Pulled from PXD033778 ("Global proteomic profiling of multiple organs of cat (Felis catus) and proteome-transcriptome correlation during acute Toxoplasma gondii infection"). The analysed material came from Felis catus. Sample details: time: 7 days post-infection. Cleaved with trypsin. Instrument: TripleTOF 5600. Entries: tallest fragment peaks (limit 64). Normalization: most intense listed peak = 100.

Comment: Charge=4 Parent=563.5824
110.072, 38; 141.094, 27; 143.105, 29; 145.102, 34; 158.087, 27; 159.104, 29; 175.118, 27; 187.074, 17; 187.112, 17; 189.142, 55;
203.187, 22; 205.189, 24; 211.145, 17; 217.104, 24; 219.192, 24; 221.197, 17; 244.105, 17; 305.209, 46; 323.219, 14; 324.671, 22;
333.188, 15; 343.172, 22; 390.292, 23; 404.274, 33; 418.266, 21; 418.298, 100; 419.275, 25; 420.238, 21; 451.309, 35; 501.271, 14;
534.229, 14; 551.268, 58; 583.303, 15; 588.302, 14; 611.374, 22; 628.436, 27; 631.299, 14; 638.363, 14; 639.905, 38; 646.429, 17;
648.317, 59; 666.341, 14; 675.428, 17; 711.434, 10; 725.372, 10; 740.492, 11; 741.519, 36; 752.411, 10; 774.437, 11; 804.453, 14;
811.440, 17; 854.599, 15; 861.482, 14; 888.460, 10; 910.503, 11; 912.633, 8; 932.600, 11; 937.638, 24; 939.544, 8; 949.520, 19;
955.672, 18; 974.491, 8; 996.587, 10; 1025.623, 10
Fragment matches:
y1 +R: 175.118
y5: 551.268
y6 +P: 648.317
b1 +[+304.2054]-L: 418.298
b3 +PL: 628.436
b4 +L: 741.519
b5 +L: 854.599
b8^2+ +THE: 611.374
y5-NH3: 534.229
y6-NH3: 631.299
b6-H2O: 937.638
imm(H): 110.072
Shortlist:
#1 [+304.2054]-LPLLLTHEGVLLPGSTMR 0.90
Modified residues: an iTRAQ 8-plex tag on the N-terminus
Formula: C95[13C]7H175N26[15N]O27S
Calculated monoisotopic mass: 2250.3077 Da
Intensity explained: 30%
Cleavages seen: 8 of 17
Organism: Felis catus
Precursor neutral mass: 2250.300 Da